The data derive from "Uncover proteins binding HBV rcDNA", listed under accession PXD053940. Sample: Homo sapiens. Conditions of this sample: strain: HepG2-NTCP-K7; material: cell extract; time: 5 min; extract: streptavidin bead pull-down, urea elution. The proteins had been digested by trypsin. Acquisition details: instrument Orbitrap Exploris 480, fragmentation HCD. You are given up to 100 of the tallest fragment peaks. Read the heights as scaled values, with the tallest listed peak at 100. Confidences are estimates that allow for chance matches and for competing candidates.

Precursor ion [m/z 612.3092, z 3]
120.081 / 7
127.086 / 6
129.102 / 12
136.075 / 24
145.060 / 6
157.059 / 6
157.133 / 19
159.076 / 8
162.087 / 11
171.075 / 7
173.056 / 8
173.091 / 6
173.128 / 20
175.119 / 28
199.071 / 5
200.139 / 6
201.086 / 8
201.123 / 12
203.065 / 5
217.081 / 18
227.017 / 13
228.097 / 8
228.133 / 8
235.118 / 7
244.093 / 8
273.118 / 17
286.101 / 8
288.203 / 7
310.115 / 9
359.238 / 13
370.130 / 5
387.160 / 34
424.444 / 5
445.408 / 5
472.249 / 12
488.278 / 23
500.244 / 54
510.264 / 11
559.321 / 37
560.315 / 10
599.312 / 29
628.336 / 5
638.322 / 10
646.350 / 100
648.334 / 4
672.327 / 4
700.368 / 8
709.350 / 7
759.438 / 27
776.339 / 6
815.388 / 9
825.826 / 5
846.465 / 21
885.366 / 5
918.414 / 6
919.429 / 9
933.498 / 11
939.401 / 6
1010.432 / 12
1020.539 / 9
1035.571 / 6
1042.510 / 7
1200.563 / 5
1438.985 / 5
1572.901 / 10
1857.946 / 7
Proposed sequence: [Carbamidomethyl]-SQNIVTDSSSLSAEAIR 90%
Share of listed intensity explained: 65% | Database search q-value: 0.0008 | Source protein: Spectrin beta chain, non-erythrocytic 1 (SPTBN1, Q01082) | Neutral mass: 1833.906 Da
Ion assignments: 175.119 [y1], 288.203 [y2], 359.238 [y3], 488.278 [y4], 559.321 [y5], 646.350 [y6], 759.438 [y7], 846.465 [y8], 933.498 [y9], 1020.539 [y10], 145.060 [b1], 273.118 [b2], 387.160 [b3], 500.244 [b4], 599.312 [b5], 700.368 [b6], 815.388 [b7], 628.336 [y6-18], 370.130 [b3-17], 472.249 [a4], 159.076 [int(SA)], 173.091 [int(AE-28)], 173.128 [int(VT-28)], 199.071 [int(TD-18)], 200.139 [int(NI-28)], 201.086 [int(AE)], 201.123 [int(VT)], 203.065 [int(DS)], 217.081 [int(TD)], 228.133 [int(NI)]